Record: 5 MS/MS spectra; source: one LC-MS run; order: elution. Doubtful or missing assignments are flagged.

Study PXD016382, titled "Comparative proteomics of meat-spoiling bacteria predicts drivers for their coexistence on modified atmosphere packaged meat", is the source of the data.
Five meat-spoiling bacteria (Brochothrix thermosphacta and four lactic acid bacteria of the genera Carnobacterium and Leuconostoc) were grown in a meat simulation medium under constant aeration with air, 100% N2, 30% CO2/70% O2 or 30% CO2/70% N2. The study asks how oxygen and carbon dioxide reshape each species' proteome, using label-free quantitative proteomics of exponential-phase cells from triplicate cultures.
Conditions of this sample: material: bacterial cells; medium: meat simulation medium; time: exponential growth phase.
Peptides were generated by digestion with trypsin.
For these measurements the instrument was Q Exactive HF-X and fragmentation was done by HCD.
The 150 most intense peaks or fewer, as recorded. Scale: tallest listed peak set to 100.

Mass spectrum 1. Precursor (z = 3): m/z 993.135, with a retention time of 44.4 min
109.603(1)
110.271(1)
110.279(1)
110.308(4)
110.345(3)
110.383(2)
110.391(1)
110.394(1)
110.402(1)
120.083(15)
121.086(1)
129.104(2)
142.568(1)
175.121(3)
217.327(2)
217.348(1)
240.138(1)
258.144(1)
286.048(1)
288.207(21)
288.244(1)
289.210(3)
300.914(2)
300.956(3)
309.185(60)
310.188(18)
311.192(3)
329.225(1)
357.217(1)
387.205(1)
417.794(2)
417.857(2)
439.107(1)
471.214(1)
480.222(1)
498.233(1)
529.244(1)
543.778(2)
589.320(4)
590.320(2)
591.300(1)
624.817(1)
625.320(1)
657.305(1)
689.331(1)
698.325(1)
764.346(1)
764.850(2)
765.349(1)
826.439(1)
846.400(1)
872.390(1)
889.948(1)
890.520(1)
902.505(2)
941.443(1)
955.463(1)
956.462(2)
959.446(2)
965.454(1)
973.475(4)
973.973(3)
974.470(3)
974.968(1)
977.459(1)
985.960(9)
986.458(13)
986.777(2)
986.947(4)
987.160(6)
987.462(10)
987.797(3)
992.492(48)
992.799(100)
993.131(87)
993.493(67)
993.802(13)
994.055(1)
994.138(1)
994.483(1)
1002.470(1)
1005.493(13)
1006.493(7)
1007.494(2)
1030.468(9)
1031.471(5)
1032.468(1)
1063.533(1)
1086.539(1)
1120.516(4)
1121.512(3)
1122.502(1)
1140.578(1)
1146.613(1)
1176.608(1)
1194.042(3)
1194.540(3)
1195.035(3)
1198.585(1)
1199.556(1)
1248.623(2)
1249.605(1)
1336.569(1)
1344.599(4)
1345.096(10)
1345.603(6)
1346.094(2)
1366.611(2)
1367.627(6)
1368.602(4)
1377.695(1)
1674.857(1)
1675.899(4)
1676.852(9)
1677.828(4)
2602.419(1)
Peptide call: RNEEQSQSAPASNQAEKDPFGDWDIR isolated at M+2 - fairly confident, 90%
Peak assignments: 288.21 (y2), 120.08 (imm(F)), 986.46 (precursor-H2O 3+), 1005.49 (y8), 1345.10 (b24 2+ M+1), 985.96 (b18 2+), 1030.47 (b9), 1006.49 (y8 M+1), 1345.60 (b24 2+ M+2), 1031.47 (b9 M+1), 973.48 (y17 2+), 589.32 (y4), 1344.60 (b24 2+), 1120.52 (y9), 175.12 (y1), 1195.04 (b22 2+ M+2), 974.47 (y17 2+ M+2), 289.21 (y2 M+1), 973.97 (y17 2+ M+1), 1194.04 (b22 2+), 1194.54 (b22 2+ M+1), 1121.51 (y9 M+1), 1248.62 (y10), 1007.49 (y8 M+2), 764.85 (b14 2+ M+1), 986.78 (precursor-NH3 3+), 959.45 (b8), 1346.09 (b24 2+ M+3), 590.32 (y4 M+1), 657.31 (b5), 529.24 (b4), 765.35 (b14 2+ M+2), 689.33 (y11 2+), 764.35 (b14 2+), 977.46 (b18-NH3 2+), 121.09 (imm(F) M+1), 872.39 (b7), 480.22 (b8 2+), 240.14 (int(APA)), 1002.47 (a9), 1032.47 (b9 M+2), 974.97 (y17 2+ M+3), 471.21 (b8-H2O 2+), 624.82 (y10 2+), 625.32 (y10 2+ M+1)

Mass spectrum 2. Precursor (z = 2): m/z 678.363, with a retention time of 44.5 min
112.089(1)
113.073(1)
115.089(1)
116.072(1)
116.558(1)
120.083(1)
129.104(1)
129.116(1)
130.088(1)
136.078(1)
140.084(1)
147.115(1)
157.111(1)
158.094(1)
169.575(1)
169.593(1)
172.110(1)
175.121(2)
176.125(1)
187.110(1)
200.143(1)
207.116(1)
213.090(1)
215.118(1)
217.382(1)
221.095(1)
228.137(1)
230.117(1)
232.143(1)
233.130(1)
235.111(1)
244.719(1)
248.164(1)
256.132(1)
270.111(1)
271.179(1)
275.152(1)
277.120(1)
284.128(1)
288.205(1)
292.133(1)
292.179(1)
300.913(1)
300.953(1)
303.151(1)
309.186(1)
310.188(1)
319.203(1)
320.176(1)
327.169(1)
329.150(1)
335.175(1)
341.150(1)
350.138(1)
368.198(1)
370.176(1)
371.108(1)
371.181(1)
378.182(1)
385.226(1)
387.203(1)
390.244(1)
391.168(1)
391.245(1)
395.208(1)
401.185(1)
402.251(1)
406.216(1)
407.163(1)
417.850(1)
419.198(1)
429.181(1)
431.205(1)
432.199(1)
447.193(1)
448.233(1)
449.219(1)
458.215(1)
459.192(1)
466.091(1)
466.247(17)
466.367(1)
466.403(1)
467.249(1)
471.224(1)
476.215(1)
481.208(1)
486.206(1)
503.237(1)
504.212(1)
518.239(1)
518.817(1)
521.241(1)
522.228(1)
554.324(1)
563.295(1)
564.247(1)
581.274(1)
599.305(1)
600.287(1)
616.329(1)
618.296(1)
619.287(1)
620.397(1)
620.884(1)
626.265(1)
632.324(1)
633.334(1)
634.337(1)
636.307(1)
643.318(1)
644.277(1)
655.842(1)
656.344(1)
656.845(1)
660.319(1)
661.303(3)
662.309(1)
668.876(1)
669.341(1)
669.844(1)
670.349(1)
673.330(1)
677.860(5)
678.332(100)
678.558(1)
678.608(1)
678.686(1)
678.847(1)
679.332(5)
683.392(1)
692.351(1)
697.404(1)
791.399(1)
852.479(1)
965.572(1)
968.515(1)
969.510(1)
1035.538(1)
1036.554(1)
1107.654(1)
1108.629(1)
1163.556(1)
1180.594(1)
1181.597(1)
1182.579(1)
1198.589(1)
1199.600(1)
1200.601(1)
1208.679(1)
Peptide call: RYPFVGFTPDR isolated at M+1 - tentative, 40%
Peak assignments: 175.12 (y1), 618.30 (y5-NH3), 669.34 (precursor-NH3 2+), 158.09 (y1-NH3), 1180.59 (b10), 669.84 (precursor-NH3 2+ M+1), 1035.54 (y9), 370.18 (y3-NH3), 1181.60 (b10 M+1), 1198.59 (y10), 120.08 (imm(F)), 136.08 (imm(Y)), 968.52 (b8), 320.18 (b2), 129.12 (a1), 1199.60 (y10 M+1), 176.13 (y1 M+1), 969.51 (b8 M+1), 303.15 (b2-NH3), 670.35 (precursor-NH3 2+ M+2), 292.18 (a2), 387.20 (y3), 1163.56 (b10-NH3), 371.18 (y3-NH3 M+1), 1200.60 (y10 M+2), 471.22 (y4-NH3), 791.40 (y7)

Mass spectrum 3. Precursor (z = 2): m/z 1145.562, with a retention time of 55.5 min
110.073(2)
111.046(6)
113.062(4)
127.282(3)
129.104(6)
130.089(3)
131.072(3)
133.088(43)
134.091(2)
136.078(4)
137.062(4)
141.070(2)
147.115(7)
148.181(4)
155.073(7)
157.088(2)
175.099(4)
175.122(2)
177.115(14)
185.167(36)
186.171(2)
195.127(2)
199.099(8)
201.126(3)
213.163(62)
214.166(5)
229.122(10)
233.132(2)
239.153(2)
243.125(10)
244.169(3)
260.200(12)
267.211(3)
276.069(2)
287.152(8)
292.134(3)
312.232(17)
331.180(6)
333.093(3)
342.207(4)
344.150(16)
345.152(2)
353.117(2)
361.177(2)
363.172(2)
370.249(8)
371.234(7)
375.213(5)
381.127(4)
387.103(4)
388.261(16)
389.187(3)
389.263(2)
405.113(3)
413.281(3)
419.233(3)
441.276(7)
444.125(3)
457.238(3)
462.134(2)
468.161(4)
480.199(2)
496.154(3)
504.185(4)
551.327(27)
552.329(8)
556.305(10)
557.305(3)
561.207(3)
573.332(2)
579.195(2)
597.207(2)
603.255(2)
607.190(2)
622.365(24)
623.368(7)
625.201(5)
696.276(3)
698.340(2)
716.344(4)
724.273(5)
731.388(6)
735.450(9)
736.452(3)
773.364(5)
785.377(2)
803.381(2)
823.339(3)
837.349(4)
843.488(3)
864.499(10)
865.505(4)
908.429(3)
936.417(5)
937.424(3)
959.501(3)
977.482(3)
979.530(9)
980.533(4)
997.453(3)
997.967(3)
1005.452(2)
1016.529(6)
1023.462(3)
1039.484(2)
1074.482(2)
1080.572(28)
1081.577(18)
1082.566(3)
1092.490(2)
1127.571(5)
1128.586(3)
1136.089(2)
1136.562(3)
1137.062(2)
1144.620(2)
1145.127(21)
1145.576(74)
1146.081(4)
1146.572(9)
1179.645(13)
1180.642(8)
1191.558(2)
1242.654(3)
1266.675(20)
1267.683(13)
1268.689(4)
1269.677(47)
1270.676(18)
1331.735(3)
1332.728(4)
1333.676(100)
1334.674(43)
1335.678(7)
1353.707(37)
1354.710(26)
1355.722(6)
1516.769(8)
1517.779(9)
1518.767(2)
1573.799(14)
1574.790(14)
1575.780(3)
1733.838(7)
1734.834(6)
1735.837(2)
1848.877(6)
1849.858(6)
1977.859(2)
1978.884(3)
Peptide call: VIVEDC[+57.0215]GYSSVTDELAYQLK isolated at M+1 - confident, 99%
Peak assignments: 213.16 (b2), 1353.71 (y12), 185.17 (a2), 1080.57 (y9), 551.33 (y4), 1354.71 (y12 M+1), 622.37 (y5), 1266.68 (y11), 1081.58 (y9 M+1), 312.23 (b3), 388.26 (y3), 344.15 (int(VED)), 1573.80 (y14), 1574.79 (y14 M+1), 1179.65 (y10), 1267.68 (y11 M+1), 260.20 (y2), 229.12 (int(VE)), 556.31 (b5), 864.50 (y7), 979.53 (y8), 735.45 (y6), 1517.78 (y13 M+1), 1516.77 (y13), 1180.64 (y10 M+1), 370.25 (y3-H2O), 552.33 (y4 M+1), 371.23 (y3-NH3), 1733.84 (y15), 441.28 (b4), 623.37 (y5 M+1), 147.12 (y1), 1355.72 (y12 M+2), 1734.83 (y15 M+1), 129.10 (y1-H2O), 214.17 (b2 M+1), 936.42 (b8), 773.36 (b7), 468.16 (int(C[+57.0215]GYS)), 342.21 (int(IVE)), 980.53 (y8 M+1), 136.08 (imm(Y)), 716.34 (b6), 381.13 (int(C[+57.0215]GY)), 504.19 (int(VEDC[+57.0215])), 387.10 (int(EDC[+57.0215]-H2O)), 1268.69 (y11 M+2), 865.51 (y7 M+1), 937.42 (b8 M+1), 333.09 (int(DC[+57.0215]G)), 413.28 (a4), 1136.56 (precursor-NH3 2+), 1575.78 (y14 M+2), 496.15 (int(DC[+57.0215]GY)), 292.13 (int(YQ)), 130.09 (y1-NH3), 908.43 (a8), 736.45 (y6 M+1), 557.31 (b5 M+1), 405.11 (int(EDC[+57.0215])), 1023.46 (b9), 201.13 (int(VT)), 457.24 (int(IVED)), 1005.45 (b9-H2O), 363.17 (int(AYQ)), 186.17 (a2 M+1), 276.07 (int(DC[+57.0215])), 1735.84 (y15 M+2), 1137.06 (precursor-NH3 2+ M+1), 462.13 (int(EDC[+57.0215]G)), 1191.56 (b11-H2O), 389.26 (y3 M+1), 345.15 (int(VED) M+1), 1092.49 (b10-H2O)

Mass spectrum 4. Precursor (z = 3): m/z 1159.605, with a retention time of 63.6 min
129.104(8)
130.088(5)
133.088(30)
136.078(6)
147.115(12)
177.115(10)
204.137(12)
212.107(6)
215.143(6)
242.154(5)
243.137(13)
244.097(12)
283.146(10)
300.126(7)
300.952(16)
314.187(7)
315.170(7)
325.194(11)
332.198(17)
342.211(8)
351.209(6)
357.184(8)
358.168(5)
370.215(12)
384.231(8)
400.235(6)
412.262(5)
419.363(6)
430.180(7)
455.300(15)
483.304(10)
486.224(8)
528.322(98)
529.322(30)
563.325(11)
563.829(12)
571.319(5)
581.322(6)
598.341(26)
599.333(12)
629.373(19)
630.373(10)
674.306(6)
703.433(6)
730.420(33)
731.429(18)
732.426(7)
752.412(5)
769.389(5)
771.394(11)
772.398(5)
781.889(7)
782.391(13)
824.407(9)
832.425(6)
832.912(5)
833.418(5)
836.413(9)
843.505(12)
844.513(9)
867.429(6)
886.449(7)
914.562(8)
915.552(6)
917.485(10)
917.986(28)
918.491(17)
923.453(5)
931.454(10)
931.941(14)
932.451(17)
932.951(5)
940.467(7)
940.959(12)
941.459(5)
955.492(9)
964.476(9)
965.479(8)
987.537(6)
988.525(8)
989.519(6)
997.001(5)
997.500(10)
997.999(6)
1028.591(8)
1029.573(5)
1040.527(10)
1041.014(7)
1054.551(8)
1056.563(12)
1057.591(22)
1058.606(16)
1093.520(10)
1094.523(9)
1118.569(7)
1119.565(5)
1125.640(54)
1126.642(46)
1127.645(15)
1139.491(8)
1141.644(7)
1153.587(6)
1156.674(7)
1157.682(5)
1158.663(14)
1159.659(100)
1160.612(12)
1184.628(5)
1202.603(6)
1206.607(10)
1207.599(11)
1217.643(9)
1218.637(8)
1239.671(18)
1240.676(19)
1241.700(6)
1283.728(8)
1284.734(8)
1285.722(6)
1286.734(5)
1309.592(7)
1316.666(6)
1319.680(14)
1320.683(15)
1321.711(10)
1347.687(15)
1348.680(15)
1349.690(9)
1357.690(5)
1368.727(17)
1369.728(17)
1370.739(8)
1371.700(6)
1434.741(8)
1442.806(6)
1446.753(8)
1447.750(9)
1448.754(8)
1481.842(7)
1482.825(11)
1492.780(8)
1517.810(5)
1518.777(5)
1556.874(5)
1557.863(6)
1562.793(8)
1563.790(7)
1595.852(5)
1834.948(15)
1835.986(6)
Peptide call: GSASYDRVQELLNETSEIIENPNAITTPVQGK isolated at M+3 - fairly confident, 85%
Peak assignments: 528.32 (y5), 1125.64 (y11), 1126.64 (y11 M+1), 730.42 (y7), 529.32 (y5 M+1), 629.37 (y6), 731.43 (y7 M+1), 332.20 (y3), 1368.73 (y13), 1369.73 (y13 M+1), 1127.65 (y11 M+2), 1320.68 (b12 M+1), 1319.68 (b12), 931.94 (b17-NH3 2+), 782.39 (b14 2+ M+1), 843.51 (y8), 204.14 (y2), 563.83 (y11 2+ M+1), 147.12 (y1), 325.19 (int(PVQ)), 563.33 (y11 2+), 931.45 (b17-H2O 2+), 997.50 (b18 2+ M+1), 630.37 (y6 M+1), 283.15 (int(PNA)), 844.51 (y8 M+1), 357.18 (int(VQE)), 1562.79 (b29-H2O 2+), 1028.59 (y10), 1370.74 (y13 M+2), 129.10 (y1-H2O), 781.89 (b14 2+), 315.17 (y3-NH3), 314.19 (y3-H2O), 732.43 (y7 M+2), 998.00 (b18 2+ M+2), 136.08 (imm(Y)), 997.00 (b18 2+), 130.09 (y1-NH3)

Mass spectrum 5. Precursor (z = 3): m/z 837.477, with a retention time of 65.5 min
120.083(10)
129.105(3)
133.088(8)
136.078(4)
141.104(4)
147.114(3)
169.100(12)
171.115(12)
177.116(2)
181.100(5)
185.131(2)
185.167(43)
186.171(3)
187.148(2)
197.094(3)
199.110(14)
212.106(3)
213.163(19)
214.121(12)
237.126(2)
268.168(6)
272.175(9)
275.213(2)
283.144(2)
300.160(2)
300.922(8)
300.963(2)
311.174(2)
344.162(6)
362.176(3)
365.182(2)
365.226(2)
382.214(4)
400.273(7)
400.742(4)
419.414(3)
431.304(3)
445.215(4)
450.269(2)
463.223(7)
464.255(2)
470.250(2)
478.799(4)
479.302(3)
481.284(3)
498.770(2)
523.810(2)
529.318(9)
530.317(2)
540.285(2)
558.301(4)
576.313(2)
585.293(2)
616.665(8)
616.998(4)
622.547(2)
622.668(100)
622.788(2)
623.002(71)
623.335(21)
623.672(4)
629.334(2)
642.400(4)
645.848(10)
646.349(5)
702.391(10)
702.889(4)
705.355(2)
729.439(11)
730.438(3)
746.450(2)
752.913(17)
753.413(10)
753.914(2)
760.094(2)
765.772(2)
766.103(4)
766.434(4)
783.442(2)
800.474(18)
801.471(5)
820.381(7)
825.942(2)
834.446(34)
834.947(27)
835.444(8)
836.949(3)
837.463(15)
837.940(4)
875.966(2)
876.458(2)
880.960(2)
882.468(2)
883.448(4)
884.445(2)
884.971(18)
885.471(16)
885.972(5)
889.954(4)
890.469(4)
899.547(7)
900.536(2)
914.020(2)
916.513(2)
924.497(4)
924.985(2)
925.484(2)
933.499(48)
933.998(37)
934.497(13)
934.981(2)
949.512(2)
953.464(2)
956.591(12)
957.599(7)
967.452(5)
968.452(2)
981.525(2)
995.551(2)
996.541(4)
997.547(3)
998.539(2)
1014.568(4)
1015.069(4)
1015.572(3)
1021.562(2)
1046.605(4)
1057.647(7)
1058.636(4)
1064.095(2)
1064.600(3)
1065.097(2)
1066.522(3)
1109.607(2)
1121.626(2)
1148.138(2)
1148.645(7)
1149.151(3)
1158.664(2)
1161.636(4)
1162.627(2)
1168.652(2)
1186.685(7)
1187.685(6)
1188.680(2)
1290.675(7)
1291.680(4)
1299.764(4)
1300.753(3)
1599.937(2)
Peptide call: VNPAVMANLDALLETPLTVDGVKK isolated at M+2 - fairly confident, 90%
Peak assignments: 956.59 (y9), 214.12 (b2), 529.32 (y10 2+), 957.60 (y9 M+1), 1186.69 (y11), 1057.65 (y10), 1187.69 (y11 M+1), 1015.07 (y19 2+ M+1), 766.10 (y22 3+ M+1), 766.43 (y22 3+ M+2), 382.21 (b4), 1299.76 (y12), 478.80 (y9 2+), 1014.57 (y19 2+), 1015.57 (y19 2+ M+2), 197.09 (b2-NH3), 431.30 (y4), 129.11 (y1-H2O), 479.30 (y9 2+ M+1), 481.28 (b5), 147.11 (y1), 1064.60 (y20 2+ M+1), 275.21 (y2), 1065.10 (y20 2+ M+2), 1064.10 (y20 2+), 765.77 (y22 3+), 365.18 (b4-NH3), 1188.68 (y11 M+2), 746.45 (y7), 464.26 (b5-NH3), 311.17 (b3)